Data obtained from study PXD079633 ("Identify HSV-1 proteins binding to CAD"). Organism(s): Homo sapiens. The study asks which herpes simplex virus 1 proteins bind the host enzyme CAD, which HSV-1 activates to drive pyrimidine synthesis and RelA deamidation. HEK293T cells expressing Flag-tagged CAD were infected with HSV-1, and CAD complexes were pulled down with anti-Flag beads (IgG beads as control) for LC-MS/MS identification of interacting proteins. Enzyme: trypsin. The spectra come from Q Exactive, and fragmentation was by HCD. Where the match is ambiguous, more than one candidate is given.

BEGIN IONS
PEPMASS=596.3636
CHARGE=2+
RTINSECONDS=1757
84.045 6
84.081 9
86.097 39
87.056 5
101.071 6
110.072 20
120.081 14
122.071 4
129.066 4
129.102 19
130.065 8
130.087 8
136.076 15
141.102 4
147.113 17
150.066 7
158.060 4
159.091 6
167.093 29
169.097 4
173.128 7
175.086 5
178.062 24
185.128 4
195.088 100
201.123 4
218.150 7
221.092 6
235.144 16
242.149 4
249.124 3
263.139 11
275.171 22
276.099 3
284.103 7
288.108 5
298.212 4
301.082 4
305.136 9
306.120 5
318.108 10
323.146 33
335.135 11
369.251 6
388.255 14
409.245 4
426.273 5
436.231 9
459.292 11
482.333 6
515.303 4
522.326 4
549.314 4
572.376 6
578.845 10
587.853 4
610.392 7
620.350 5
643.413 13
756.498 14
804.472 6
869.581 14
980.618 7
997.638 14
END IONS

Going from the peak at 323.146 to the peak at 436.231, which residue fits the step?
Difference 113.085, in line with leucine or isoleucine (L/I) (residue mass 113.084).

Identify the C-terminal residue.
Residue: lysine (K).

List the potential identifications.
GHQLLALAIGAK
Match confidence: 99%

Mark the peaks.
y1 147.113; y2 218.150; y3 275.171; y4 388.255; y5 459.292; y6 572.376; y7 643.413; y8 756.498; y9 869.581; y10 997.638; b2 195.088; b3 323.146; b4 436.231; b5 549.314; b6 620.350; b8 804.472; y1-H2O 129.102; y1-NH3 130.087; y2-NH3 201.123; y10-NH3 980.618; b3-H2O 305.136; b3-NH3 306.120; a2 167.093; p-NH3++ 587.853; internal-GA 129.066; internal-LA 185.128; internal-QL 242.149; internal-LLA 298.212; internal-LALA 369.251; internal-QLLA 426.273; imm Q-NH3 84.045; imm K-NH3 84.081; imm L/I 86.097; imm Q 101.071; imm H 110.072

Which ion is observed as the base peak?
m/z 195.088 is labelled b2, which refers to the first 2 residues (GH), charge 1+.